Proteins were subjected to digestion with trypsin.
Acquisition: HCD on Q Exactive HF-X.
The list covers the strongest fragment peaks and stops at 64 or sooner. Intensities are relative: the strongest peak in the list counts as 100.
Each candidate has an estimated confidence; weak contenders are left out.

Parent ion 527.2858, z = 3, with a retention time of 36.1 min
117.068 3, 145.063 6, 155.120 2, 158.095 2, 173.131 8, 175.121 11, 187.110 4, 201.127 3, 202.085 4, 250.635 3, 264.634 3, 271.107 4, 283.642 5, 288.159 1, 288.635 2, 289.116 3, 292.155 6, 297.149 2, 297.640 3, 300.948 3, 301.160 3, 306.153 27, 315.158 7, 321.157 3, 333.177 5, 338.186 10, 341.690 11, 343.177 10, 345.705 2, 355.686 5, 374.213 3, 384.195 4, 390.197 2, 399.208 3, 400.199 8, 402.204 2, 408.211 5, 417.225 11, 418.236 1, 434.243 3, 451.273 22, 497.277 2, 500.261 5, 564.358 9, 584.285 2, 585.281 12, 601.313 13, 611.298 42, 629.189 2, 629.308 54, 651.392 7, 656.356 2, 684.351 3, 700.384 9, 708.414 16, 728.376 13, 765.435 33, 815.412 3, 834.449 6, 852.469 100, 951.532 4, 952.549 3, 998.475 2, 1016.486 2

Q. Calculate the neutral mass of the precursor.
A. 1578.836 Da. Working: subtract the proton mass 1.00728 from the m/z, then multiply by 3.

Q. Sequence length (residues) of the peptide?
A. Its length is 15 residues.

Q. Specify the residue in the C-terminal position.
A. The residue is arginine (R).

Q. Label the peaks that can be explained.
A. 175.121 y1 +R, 338.186 y2 +Y, 451.273 y3 +L, 564.358 y4 +I, 651.392 y5 +S, 708.414 y6 +G, 765.435 y7 +G, 852.469 y8 +S, 951.532 y9 +V, 343.177 b3 +RAD, 400.199 b4 +G, 264.634 b5^2 +Q, 629.308 b6 +T, 315.158 b6^2, 728.376 b7 +V, 815.412 b8 +S, 408.211 b8^2, 1016.486 b11 +GGS, 158.095 y1-17, 321.157 y2-17, 434.243 y3-17, 345.705 y6-18^2, 374.213 y7-18^2, 611.298 b6-18, 306.153 b6-18^2, 355.686 b7-18^2, 399.208 b8-18^2, 998.475 b11-18, 601.313 a6, 700.384 a7, 117.068 internal SG-28, 145.063 internal SG, 173.131 internal TV-28, 187.110 internal VS, 201.127 internal TV, 202.085 internal SGG, 288.159 internal TVS, 289.116 internal SGGS

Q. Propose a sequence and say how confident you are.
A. RADGQTVSGGSILYR
Posterior probability: 99%

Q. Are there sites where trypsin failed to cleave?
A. 1, C-terminal to R1.

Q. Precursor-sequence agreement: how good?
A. With a calculated m/z of 527.2777, the error comes to +15.3 ppm.

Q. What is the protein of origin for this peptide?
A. Large ribosomal subunit protein bL27 (rpmA, A0A2R8A123, Carnobacterium divergens), residues 33 to 47.

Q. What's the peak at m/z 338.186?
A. The m/z 338.186 peak is y2, meaning the last 2 residues (YR), charge 1+.